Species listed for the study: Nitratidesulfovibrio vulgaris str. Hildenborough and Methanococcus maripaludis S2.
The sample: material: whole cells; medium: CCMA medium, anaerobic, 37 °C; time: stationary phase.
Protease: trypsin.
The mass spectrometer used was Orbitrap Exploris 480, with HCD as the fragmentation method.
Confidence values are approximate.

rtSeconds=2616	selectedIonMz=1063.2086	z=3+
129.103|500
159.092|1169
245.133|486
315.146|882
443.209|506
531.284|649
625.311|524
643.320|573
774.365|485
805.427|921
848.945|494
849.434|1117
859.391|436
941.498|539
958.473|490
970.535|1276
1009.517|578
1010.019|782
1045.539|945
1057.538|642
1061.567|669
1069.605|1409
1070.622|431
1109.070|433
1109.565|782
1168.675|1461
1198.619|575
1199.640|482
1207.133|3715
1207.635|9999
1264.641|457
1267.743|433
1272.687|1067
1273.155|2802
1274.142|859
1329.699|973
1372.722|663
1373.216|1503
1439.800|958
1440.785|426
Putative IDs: no reliable match